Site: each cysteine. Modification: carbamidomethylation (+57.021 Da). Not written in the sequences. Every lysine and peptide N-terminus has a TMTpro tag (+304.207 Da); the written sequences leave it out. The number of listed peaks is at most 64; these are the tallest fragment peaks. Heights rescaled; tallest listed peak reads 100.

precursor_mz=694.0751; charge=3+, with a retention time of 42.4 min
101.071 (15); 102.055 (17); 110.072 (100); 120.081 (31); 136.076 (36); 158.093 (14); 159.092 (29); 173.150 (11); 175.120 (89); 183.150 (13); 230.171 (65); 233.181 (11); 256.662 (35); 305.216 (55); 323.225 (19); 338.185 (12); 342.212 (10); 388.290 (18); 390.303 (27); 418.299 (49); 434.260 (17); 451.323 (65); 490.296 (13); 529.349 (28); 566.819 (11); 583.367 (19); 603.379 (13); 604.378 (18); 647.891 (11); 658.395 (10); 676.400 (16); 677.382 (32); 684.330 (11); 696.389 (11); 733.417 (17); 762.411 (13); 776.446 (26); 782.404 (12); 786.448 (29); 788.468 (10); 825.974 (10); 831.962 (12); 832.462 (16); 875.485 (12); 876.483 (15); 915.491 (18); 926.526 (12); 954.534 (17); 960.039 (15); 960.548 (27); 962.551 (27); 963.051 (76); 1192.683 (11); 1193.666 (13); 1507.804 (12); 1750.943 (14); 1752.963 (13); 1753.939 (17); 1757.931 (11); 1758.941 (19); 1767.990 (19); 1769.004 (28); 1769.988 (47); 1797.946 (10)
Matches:
* LWEKEQEVAALR - 99%
Modified residues: only the fixed ones
Elemental formula: C82[13C]14H156N20[15N]4O26
Monoisotopic mass: 2079.1974 Da
Precursor mass error: +2.9 ppm
Intensity explained: 37%
Bond coverage: 9 of 11
Protein match: Leucine zipper putative tumor suppressor 3 (Lzts3, A2AHG0)
Position in protein: 355-366
What each peak is: 175.120 -> y1; 529.349 -> y5; 658.395 -> y6; 786.448 -> y7; 915.491 -> y8; 831.962 -> y11++; 418.299 -> b1; 604.378 -> b2; 733.417 -> b3; 583.367 -> b4++; 647.891 -> b5++; 776.446 -> b7++; 825.974 -> b8++; 158.093 -> y1-NH3; 342.212 -> y3-NH3; 256.662 -> y5-NH3++; 390.303 -> a1; 101.071 -> imm Q; 102.055 -> imm E; 159.092 -> imm W; 305.216 -> tag ion; 832.462 -> y11++ M+1

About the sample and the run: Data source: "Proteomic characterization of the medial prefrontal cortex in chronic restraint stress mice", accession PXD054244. Sample source (organism): Mus musculus. The sample: material: medial prefrontal cortex. Proteolytic enzyme: trypsin. These spectra were measured on Orbitrap Fusion Lumos.